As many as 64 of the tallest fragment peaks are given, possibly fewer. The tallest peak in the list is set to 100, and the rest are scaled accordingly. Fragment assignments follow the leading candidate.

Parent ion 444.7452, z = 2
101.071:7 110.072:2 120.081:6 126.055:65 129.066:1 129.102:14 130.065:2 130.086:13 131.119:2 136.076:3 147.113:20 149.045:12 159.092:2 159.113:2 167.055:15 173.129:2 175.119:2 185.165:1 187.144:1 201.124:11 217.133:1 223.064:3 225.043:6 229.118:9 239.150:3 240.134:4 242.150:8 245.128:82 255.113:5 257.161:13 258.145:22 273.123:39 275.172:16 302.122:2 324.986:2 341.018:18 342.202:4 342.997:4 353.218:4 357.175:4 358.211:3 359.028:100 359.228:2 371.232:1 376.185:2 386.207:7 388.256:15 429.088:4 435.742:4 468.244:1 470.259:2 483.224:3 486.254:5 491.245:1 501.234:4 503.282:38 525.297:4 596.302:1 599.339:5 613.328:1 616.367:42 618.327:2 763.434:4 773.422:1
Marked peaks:
* 147.11 = y1
* 275.17 = y2
* 388.26 = y3
* 503.28 = y4
* 616.37 = y5
* 763.43 = y6
* 126.06 = b1
* 273.12 = b2
* 386.21 = b3
* 501.23 = b4
* 129.10 = y1-H2O
* 130.09 = y1-NH3
* 257.16 = y2-H2O
* 258.15 = y2-NH3
* 371.23 = y3-NH3
* 486.25 = y4-NH3
* 599.34 = y5-NH3
* 255.11 = b2-H2O
* 483.22 = b4-H2O
* 245.13 = a2
* 358.21 = a3
* 435.74 = precursor-H2O²⁺
* 201.12 = internal LD-CO
* 229.12 = internal LD
* 242.15 = internal IQ
* 342.20 = internal LDI
* 357.18 = internal DIQ
* 376.19 = internal FLD
* 470.26 = internal LDIQ
* 101.07 = immonium Q
* 120.08 = immonium F
Peptide: [Formyl]-PFLDIQK (prob. 0.80)
Observed mass: 887.476 Da

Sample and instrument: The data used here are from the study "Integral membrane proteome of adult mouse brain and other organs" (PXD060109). The sample was prepared from Mus musculus. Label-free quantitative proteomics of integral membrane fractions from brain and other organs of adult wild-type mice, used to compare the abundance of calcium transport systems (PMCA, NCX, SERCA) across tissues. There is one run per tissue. Experimental condition: genotype: wild type; material: heart; extract: integral membrane fraction (carbonate-extracted); time: adult. Protease for the digest: trypsin.